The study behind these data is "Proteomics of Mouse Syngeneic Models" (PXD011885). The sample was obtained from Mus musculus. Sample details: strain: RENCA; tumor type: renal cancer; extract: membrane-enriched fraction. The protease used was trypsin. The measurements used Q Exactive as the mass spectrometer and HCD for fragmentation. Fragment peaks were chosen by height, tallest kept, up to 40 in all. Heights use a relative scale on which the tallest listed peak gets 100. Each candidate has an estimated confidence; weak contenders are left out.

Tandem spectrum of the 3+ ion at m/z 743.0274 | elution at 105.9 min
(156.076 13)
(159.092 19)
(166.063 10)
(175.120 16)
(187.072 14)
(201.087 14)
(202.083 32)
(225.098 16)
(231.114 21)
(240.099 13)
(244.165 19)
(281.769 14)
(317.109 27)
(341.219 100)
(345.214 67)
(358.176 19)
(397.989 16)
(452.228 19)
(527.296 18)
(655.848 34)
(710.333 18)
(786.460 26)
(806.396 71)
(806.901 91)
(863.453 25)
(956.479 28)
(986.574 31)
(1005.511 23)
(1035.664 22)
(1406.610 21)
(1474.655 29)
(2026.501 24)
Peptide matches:
- NSDWIWDWSSRPENIPPK: 0.90
Elemental formula: C102H143N27O30; Theoretical neutral mass: 2226.0494 Da; Precursor mass error: +4.9 ppm; Share of listed intensity explained: 43%; Backbone bonds with an ion: 6 of 17; Order taken from the database: N1-S2, W4-I5, W6-D7, W8-I15, P17-K18
Assignments:
(156.076 13) [?]
(159.092 19) [imm W]
(166.063 10) [?]
(175.120 16) [?]
(187.072 14) [?]
(201.087 14) [?]
(202.083 32) [b2]
(225.098 16) [?]
(231.114 21) [?]
(240.099 13) [?]
(244.165 19) [y2]
(281.769 14) [?]
(317.109 27) [b3]
(341.219 100) [y3]
(345.214 67) [?]
(358.176 19) [?]
(397.989 16) [?]
(452.228 19) [?]
(527.296 18) [?]
(655.848 34) [y11^2+]
(710.333 18) [?]
(786.460 26) [?]
(806.396 71) [y13^2+]
(806.901 91) [y13^2+ 13C]
(863.453 25) [?]
(956.479 28) [?]
(986.574 31) [?]
(1005.511 23) [?]
(1035.664 22) [?]
(1406.610 21) [?]
(1474.655 29) [?]
(2026.501 24) [?]